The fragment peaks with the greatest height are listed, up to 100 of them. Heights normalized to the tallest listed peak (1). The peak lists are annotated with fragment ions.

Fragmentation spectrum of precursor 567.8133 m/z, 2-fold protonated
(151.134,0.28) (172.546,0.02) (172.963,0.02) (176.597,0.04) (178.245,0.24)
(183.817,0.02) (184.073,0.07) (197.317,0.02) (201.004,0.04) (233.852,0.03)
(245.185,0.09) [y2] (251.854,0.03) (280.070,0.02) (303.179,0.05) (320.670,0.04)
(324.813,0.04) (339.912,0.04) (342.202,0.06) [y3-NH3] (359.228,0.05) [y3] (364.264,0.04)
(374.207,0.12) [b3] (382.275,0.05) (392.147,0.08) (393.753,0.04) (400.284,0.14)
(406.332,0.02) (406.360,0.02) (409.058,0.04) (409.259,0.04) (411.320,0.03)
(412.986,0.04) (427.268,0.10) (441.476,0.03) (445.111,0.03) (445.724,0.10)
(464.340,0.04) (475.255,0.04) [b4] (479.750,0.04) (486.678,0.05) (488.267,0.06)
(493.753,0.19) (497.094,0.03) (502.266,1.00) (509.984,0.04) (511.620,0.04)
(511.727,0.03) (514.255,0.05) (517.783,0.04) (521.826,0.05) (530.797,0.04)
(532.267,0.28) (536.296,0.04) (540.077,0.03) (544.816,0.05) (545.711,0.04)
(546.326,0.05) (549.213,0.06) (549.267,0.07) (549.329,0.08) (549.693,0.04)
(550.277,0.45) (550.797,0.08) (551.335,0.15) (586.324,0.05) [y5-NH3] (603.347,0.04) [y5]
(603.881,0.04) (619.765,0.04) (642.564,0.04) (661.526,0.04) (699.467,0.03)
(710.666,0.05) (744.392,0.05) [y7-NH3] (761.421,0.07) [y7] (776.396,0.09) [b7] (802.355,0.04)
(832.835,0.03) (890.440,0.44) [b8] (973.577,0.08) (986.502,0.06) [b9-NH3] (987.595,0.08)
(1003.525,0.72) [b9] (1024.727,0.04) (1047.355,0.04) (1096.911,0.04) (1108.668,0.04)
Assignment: IPYTGPFNLL
How sure: 0.99
Competing matches: n/a
Matched intensity: 25%
Backbone bonds with an ion: 6 of 9
Species: Homo sapiens
Observed mass: 1133.612 Da

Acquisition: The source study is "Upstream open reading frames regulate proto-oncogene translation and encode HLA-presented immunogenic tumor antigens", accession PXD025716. Sample: Homo sapiens. Experimental condition: material: CD34-enriched hematopoietic progenitor cells from mobilized blood; clinical group: benign (no hematological malignancy); extract: HLA class I peptides (W6/32 immunoaffinity); method: nano-LC-MS/MS, Orbitrap Fusion Lumos, CID, positive. No protease digestion was performed before the peptides were measured. Method used for fragmentation: CID.